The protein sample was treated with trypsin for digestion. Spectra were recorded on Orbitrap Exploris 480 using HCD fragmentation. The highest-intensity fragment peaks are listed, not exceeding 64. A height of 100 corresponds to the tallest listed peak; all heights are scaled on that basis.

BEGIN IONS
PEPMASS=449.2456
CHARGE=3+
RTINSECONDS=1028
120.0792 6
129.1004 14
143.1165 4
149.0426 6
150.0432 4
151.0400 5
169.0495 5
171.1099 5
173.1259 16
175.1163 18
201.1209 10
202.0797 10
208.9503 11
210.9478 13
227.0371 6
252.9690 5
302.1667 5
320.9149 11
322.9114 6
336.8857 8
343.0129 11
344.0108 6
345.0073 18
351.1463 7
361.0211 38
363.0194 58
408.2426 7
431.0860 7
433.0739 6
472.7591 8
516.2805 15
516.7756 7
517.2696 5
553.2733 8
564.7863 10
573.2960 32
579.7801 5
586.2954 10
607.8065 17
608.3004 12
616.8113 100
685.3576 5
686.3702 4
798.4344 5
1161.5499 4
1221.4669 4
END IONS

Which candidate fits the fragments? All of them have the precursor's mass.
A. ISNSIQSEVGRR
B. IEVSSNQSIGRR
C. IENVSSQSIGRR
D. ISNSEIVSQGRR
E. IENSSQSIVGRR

ISNSEIVSQGRR, listed as D. b and y ions matched to peaks: 7 for A, 3 for B, 3 for C, 9 for D and 4 for E.

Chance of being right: 0.99
Ion assignments: 175.1163: y1, 302.1667: y5^2+, 408.2426: y7^2+, 472.7591: y8^2+, 516.2805: y9^2+, 573.2960: y10^2+, 616.8113: y11^2+, 201.1209: b2, 586.2954: b11^2+, 685.3576: y6-NH3, 798.4344: y7-NH3, 564.7863: y10-NH3^2+, 607.8065: y11-H2O^2+, 608.3004: y11-NH3^2+, 173.1259: a2, 202.0797: internal-SN